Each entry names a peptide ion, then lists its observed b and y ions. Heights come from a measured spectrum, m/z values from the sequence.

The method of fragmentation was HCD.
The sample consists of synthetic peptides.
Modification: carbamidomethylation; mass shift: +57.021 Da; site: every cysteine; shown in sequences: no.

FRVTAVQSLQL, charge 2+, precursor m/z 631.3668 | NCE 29
132.1019;0.070 <y1>
260.1605;0.520 <y2>
304.1768;0.030 <b2>
337.7029;0.070 <b6^2>
373.2445;0.050 <y3>
401.7321;0.210 <b7^2>
403.2452;0.030 <b3>
445.2481;0.350 <b8^2>
460.2766;0.030 <y4>
501.7902;0.050 <b9^2>
504.2929;0.060 <b4>
565.8195;0.030 <b10^2>
575.3300;0.210 <b5>
588.3351;0.050 <y5>
674.3984;0.620 <b6>
758.4407;0.010 <y7>
802.4570;0.650 <b7>
859.4883;0.020 <y8>
889.4890;0.710 <b8>
1002.5731;1.000 <b9>
1130.6317;0.100 <b10>

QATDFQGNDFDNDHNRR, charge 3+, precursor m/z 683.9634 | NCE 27
175.1190;0.050 <y1>
200.1030;0.120 <b2>
291.6646;0.190 <y4^2>
406.1995;0.120 <y6^2>
537.2472;0.200 <y8^2>
563.2460;0.030 <b5>
582.3219;0.100 <y4>
594.7607;0.040 <y9^2>
651.7822;0.100 <y10^2>
680.2928;1.000 <y11^2>
744.3221;0.360 <y12^2>
811.3918;0.040 <y6>
817.8564;0.500 <y13^2>
875.3698;0.280 <y14^2>
925.8937;0.550 <y15^2>
961.4122;0.130 <y16^2>

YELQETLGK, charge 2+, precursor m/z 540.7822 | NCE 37
147.1128;0.240 <y1>
204.1343;0.650 <y2>
293.1132;1.000 <b2>
317.2183;0.460 <y3>
394.7292;0.020 <y7^2>
406.1973;0.050 <b3>
418.2660;0.550 <y4>
534.2559;0.020 <b4>
547.3086;0.470 <y5>
675.3672;0.310 <y6>
788.4512;0.740 <y7>
917.4938;0.220 <y8>

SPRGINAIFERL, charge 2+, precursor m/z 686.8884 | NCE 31
185.0921;0.145 <b2>
288.2030;0.581 <y2>
341.1932;0.387 <b3>
564.3140;0.274 <y4>
594.8460;0.387 <y10^2>
621.3411;0.839 <b11^2>
643.3724;0.339 <y11^2>
696.3787;0.323 <b7>
809.4628;1.000 <b8>
862.4781;0.403 <y7>
956.5312;0.532 <b9>
1032.5836;0.855 <y9>
1085.5739;0.661 <b10>

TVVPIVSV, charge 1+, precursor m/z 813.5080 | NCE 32
201.1234;0.480 <b2>
205.1183;0.160 <y2>
300.1918;0.250 <b3>
304.1867;0.310 <y3>
397.2445;0.440 <b4>
510.3286;0.230 <b5>
514.3235;1.000 <y5>
609.3970;0.080 <b6>
613.3920;0.130 <y6>

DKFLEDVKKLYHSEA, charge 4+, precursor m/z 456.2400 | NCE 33
219.0975;0.030 <y2>
244.1292;0.740 <b2>
306.1296;0.090 <y3>
317.1658;0.030 <b5^2>
358.8696;0.300 <y9^3>
391.1976;1.000 <b3>
397.2119;0.060 <y10^3>
424.2191;0.050 <y7^2>
443.1885;0.190 <y4>
488.2665;0.370 <y8^2>
504.2816;0.610 <b4>
535.2875;0.170 <b13^3>
537.8007;0.240 <y9^2>
578.3017;0.150 <b14^3>
595.3142;0.340 <y10^2>
606.2518;0.100 <y5>
633.3243;0.240 <b5>
659.8355;0.400 <y11^2>
716.3776;0.190 <y12^2>
719.3359;0.120 <y6>
748.3512;0.340 <b6>
847.4196;0.210 <b7>
975.5146;0.080 <b8>

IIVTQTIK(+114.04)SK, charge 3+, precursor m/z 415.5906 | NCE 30
147.1128;0.070 <y1>
227.1754;0.420 <b2>
234.1448;0.220 <y2>
326.2438;0.090 <b3>
409.7402;0.020 <y6^2>
427.2915;0.080 <b4>
460.2640;0.070 <y7^2>
476.2827;1.000 <y3>
555.3501;0.060 <b5>
589.3668;0.340 <y4>
656.3978;0.030 <b6>
690.4145;0.430 <y5>
818.4730;0.120 <y6>
919.5207;0.170 <y7>

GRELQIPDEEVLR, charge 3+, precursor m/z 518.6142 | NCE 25
175.1190;0.020 <y1>
288.2030;0.020 <y2>
292.6612;0.190 <b5^2>
349.2032;0.070 <b6^2>
387.2714;0.030 <y3>
397.7296;0.010 <b7^2>
429.2218;1.000 <y7^2>
456.2565;0.040 <b4>
485.7638;0.030 <y8^2>
516.3140;0.040 <y4>
584.3151;0.450 <b5>
645.3566;0.070 <y5>
697.3992;0.290 <b6>
760.3835;0.080 <y6>
857.4363;0.430 <y7>
970.5204;0.010 <y8>

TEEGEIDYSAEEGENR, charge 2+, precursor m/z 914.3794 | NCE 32
175.1190;0.060 <y1>
231.0975;0.390 <b2>
289.1619;0.120 <y2>
360.1401;0.110 <b3>
417.1616;0.080 <b4>
418.2045;0.020 <y3>
475.2259;0.240 <y4>
546.2042;0.130 <b5>
604.2686;0.200 <y5>
659.2883;0.020 <b6>
733.3111;0.180 <y6>
774.3152;0.020 <b7>
804.3483;0.260 <y7>
891.3802;0.580 <y8>
1054.4436;0.620 <y9>
1169.4706;1.000 <y10>
1282.5546;0.550 <y11>
1411.5972;0.110 <y12>
1468.6187;0.270 <y13>
1597.6613;0.140 <y14>

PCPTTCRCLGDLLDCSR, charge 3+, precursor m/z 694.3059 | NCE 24
258.0907;0.317 <b2>
422.1816;0.024 <y3>
659.7705;0.049 <b11^2>
763.3767;0.024 <y6>
912.4135;1.000 <y15^2>
992.4288;0.049 <y16^2>

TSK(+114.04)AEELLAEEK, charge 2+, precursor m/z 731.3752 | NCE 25
147.1128;0.090 <y1>
189.0870;0.060 <b2>
276.1554;0.220 <y2>
405.1980;0.180 <y3>
431.2249;0.410 <b3>
476.2351;0.370 <y4>
502.2620;0.190 <b4>
589.3192;0.200 <y5>
631.3046;0.100 <b5>
637.3353;1.000 <y10^2>
680.8514;0.290 <y11^2>
702.4033;0.160 <y6>
760.3472;0.060 <b6>
831.4458;0.230 <y7>
873.4312;0.090 <b7>
960.4884;0.410 <y8>
986.5153;0.130 <b8>
1031.5255;0.770 <y9>
1057.5524;0.080 <b9>
1186.5950;0.060 <b10>
1273.6635;0.070 <y10>
1315.6376;0.030 <b11>

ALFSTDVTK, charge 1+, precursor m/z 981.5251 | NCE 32
185.1284;0.180 <b2>
248.1605;0.350 <y2>
332.1969;0.310 <b3>
347.2289;0.520 <y3>
419.2289;0.200 <b4>
462.2558;0.450 <y4>
563.3035;0.550 <y5>
635.3035;1.000 <b6>
650.3356;0.700 <y6>
734.3719;0.620 <b7>
797.4039;0.440 <y7>
835.4196;0.260 <b8>